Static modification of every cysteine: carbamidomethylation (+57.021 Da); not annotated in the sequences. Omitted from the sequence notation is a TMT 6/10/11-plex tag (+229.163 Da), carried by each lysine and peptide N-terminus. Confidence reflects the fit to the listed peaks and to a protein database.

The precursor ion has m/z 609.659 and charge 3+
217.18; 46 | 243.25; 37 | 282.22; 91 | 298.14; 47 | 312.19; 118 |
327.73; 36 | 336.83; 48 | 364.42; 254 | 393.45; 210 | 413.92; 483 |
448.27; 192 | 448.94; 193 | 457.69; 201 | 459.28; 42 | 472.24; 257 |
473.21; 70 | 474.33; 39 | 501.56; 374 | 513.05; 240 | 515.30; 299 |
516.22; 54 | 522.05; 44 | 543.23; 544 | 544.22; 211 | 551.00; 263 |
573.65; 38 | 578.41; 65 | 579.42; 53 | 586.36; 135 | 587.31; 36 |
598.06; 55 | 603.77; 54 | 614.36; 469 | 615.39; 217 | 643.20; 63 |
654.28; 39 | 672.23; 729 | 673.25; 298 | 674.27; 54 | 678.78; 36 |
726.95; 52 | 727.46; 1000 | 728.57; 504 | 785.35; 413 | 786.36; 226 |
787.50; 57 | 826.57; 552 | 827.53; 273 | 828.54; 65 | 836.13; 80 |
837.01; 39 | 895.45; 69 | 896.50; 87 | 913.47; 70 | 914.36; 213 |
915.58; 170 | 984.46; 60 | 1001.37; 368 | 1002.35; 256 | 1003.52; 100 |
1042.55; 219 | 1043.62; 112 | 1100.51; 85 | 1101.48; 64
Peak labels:
y_2	312.19
y_5^2+	336.83
b_5^2+	364.42
y_6^2+	393.45
b_6^2+	413.92
b_7-18^2+	448.27
y_7^2+ or b_7^2+	457.69
y_3	472.24
y_3 isotope	473.21
y_8^2+	501.56
b_8-18^2+	513.05
b_3	515.30
b_3 isotope	516.22
y_4	543.23
y_4 isotope	544.22
y_9^2+	551.00
b_9^2+	578.41
a_4	586.36
b_4	614.36
b_4 isotope	615.39
y_5-18	654.28
y_5	672.23
y_5 isotope	673.25
b_5	727.46
b_5 isotope	728.57
y_6	785.35
y_6 isotope	786.36
b_6	826.57
b_6 isotope	827.53
b_7	913.47
y_7	914.36
y_8-17	984.46
y_8	1001.37
y_8 isotope	1002.35
b_8	1042.55
b_8 isotope	1043.62
y_9	1100.51
y_9 isotope	1101.48
Assignment: DLGVIVSELEACHR
Match probability: 99%
Modified residues: only the fixed ones
Matched intensity: 86%
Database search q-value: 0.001
Observed mass: 1825.955 Da

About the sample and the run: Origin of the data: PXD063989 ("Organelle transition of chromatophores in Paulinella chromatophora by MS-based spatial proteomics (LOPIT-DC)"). This sample is of Paulinella chromatophora origin. Recorded for this sample: material: cells; channels: 10 differential centrifugation fractions plus whole cell lysate. The peptides come from proteins digested with trypsin. Acquired on Orbitrap Fusion Lumos with CID. Low-resolution MS/MS; allow 0.5 m/z on fragment masses.